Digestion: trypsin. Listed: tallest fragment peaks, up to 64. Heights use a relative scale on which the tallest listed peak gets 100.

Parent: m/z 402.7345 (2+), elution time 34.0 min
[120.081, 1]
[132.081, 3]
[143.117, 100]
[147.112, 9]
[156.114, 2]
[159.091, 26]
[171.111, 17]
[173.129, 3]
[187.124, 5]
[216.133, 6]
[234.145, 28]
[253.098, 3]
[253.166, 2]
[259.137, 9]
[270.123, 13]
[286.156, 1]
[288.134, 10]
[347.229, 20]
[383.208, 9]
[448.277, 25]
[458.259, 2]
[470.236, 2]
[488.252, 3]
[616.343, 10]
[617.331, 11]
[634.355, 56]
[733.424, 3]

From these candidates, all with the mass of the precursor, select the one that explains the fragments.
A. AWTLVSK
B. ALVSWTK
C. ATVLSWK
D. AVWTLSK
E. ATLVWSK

Final answer: D, AVWTLSK. b and y ion matches: 3 for A, 2 for B, 2 for C, 7 for D and 3 for E.

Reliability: 0.99
Annotation:
| m/z | ion |
|---|---|
| 143.117 | a2 |
| 147.112 | y1 |
| 159.091 | immonium W |
| 171.111 | b2 |
| 216.133 | y2-H2O |
| 234.145 | y2 |
| 270.123 | int. WT-H2O |
| 286.156 | int. VW |
| 288.134 | int. WT |
| 347.229 | y3 |
| 448.277 | y4 |
| 488.252 | int. WTLS |
| 616.343 | y5-H2O |
| 617.331 | y5-NH3 |
| 634.355 | y5 |
| 733.424 | y6 |